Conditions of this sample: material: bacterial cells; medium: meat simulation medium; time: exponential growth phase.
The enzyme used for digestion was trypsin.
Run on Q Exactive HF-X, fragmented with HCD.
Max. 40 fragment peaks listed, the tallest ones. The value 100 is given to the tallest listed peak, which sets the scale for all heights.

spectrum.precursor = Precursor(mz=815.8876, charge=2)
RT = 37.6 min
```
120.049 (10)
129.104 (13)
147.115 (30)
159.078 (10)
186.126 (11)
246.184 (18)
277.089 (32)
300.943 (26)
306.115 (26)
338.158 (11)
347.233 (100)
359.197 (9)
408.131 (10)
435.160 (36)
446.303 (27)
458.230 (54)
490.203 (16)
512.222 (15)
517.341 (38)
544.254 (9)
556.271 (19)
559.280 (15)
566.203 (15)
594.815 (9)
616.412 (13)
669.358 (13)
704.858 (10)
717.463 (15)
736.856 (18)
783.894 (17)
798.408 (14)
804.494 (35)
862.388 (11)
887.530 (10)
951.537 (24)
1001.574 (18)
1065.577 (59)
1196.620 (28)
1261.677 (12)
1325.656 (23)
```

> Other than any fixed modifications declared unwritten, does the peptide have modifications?
Yes; oxidation on M3 and oxidation on M7.

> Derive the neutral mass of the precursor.
A neutral mass of 1629.761 Da follows from (m/z − 1.00728) × 2.

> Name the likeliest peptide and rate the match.
SAM[Oxidation]EMNM[Oxidation]STVAVTVK
Confidence in the match: very strong

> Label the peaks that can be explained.
m/z 347.233: y3
m/z 1065.577: y10
m/z 517.341: y5
m/z 435.160: b4
m/z 804.494: y8
m/z 277.089: M[Oxidation]E internal
m/z 147.115: y1
m/z 1196.620: y11
m/z 446.303: y4
m/z 306.115: b3
m/z 951.537: y9
m/z 1325.656: y12
m/z 246.184: y2
m/z 736.856: y13++
m/z 1001.574: y10-CH4SO
m/z 783.894: prec-CH4SO++
m/z 717.463: y7
m/z 566.203: b5
m/z 129.104: y1-H2O
m/z 616.412: y6
m/z 408.131: M[Oxidation]EM internal
m/z 887.530: y9-CH4SO
m/z 159.078: b2
m/z 704.858: y13-CH4SO++
m/z 359.197: STVA internal

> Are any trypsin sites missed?
Missed sites: 0.

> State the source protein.
Small ribosomal subunit protein uS11 (rpsK, A0AB35G0P9, Leuconostoc gelidum), residues 72 to 86.